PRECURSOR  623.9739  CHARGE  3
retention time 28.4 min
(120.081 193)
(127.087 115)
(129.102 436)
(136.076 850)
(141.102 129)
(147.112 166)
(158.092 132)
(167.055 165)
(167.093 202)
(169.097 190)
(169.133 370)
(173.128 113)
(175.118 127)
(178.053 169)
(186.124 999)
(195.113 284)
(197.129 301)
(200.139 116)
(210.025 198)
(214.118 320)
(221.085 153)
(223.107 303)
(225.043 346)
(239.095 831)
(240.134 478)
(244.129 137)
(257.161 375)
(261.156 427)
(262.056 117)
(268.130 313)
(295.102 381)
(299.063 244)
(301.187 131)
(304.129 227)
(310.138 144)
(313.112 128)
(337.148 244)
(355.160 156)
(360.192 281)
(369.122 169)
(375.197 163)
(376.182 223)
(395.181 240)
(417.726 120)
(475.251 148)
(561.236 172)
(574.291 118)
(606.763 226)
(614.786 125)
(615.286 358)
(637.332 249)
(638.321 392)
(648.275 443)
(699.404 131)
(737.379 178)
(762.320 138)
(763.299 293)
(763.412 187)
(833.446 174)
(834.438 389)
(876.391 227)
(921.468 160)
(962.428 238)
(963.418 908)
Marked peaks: 129.102 = y1-H2O | 136.076 = Y immonium | 147.112 = y1 | 186.124 = a2 | 214.118 = b2 | 244.129 = y2-NH3 | 261.156 = y2 | 360.192 = PVY internal | 376.182 = y3 | 417.726 = y7++ | 475.251 = y4 | 574.291 = y11-NH3++ | 638.321 = y5 | 737.379 = y6 | 834.438 = y7 | 921.468 = y8
Proposed peptide: NVQSNYTAASPVYVN[+0.9840]NK
Reliability: almost certain
Mods: deamidation on N15
Molecular formula: C81H124N22O29
Calculated mass: 1868.8905 Da
Precursor mass error: +5.0 ppm
Intensity explained: 31%
Residues the ladder does not order: N1-V2, Q3-A9

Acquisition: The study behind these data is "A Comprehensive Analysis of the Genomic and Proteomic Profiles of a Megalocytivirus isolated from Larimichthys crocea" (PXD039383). Origin (species): Megalocytivirus sp. Experimental condition: strain: FD201807; material: purified virions; genome: OQ475017. The digesting enzyme was trypsin. Fragment spectra were generated by HCD and measured on Q Exactive HF.